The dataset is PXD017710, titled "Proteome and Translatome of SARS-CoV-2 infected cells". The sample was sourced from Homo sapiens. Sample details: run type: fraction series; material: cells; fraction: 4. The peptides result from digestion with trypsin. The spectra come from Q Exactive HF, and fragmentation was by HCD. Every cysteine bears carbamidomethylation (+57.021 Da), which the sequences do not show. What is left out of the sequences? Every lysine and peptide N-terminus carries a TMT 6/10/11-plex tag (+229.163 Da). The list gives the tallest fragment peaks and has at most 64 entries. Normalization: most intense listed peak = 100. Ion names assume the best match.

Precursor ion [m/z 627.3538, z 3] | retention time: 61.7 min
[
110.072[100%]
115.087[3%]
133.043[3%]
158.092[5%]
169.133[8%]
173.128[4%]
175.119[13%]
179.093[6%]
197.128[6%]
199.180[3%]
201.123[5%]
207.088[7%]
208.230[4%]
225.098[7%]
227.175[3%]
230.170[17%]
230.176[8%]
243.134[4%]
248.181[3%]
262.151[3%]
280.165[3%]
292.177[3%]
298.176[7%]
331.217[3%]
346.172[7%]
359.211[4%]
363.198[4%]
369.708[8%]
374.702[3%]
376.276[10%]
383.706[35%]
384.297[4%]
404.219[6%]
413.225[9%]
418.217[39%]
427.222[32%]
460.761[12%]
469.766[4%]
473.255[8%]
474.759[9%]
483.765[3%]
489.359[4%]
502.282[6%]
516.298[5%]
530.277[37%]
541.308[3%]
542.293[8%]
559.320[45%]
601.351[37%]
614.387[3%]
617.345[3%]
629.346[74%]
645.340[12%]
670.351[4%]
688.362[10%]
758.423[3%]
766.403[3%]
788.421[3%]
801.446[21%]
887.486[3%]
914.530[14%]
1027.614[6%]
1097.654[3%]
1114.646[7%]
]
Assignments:
* 110.072 = Imm-H
* 158.092 = y(1)-NH3
* 169.133 = internal-PV-CO
* 173.128 = internal-SL-CO
* 175.119 = y(1)
* 197.128 = internal-PV
* 199.180 = internal-LI-CO
* 201.123 = internal-SL
* 207.088 = internal-HS-H2O
* 225.098 = internal-HS
* 227.175 = internal-LI
* 230.170 = whole tag
* 243.134 = internal-IE
* 262.151 = y(2)
* 280.165 = y(5)++
* 298.176 = internal-PVT
* 331.217 = a(1)
* 346.172 = y(3)-NH3
* 359.211 = b(1)
* 363.198 = y(3)
* 374.702 = b(5)-H2O++
* 383.706 = b(5)++
* 418.217 = b(6)-H2O++
* 427.222 = b(6)++
* 473.255 = b(2)
* 474.759 = b(7)-H2O++
* 483.765 = b(7)++
* 502.282 = a(3)
* 530.277 = b(3)
* 541.308 = y(5)-H2O
* 542.293 = y(5)-NH3
* 559.320 = y(5)
* 601.351 = a(4)
* 617.345 = y(11)-H2O++
* 629.346 = b(4)
* 670.351 = y(6)-H2O
* 688.362 = y(6)
* 766.403 = b(5)
* 801.446 = y(7)
* 914.530 = y(8)
* 1027.614 = y(9)
* 1114.646 = y(10)
Ranking:
1. ENGVHSLIIEPVTSR 99%
Formula: C79[13C]4H139N22[15N]O26
Explained intensity: 84%
Observed mass: 1879.040 Da